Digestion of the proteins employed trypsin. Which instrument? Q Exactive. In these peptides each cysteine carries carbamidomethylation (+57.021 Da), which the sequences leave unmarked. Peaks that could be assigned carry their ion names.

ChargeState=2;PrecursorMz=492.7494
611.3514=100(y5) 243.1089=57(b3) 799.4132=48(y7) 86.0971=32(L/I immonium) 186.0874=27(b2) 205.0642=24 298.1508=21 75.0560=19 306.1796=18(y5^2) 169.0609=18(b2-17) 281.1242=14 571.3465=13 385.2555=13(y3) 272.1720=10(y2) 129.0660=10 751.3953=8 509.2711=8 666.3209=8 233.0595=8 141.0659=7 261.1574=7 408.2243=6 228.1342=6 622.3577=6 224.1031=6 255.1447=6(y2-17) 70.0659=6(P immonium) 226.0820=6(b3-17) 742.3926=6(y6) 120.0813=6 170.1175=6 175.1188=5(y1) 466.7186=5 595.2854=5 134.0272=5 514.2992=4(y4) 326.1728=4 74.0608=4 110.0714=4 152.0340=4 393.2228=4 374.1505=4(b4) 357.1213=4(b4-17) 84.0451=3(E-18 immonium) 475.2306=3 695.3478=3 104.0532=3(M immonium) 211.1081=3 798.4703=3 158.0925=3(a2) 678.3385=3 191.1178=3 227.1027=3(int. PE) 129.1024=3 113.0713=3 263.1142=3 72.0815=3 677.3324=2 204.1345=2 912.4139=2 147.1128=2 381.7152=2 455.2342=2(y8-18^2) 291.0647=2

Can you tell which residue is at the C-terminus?
Arginine, written R.

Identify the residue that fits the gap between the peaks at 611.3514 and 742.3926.
gap=131.0412; residue=methionine (M); residue mass=131.0405

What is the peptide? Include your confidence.
GQGMPELPR
ID confidence: almost certain

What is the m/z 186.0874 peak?
The peak at m/z 186.0874 is b2: the first 2 residues (GQ), charge 1+.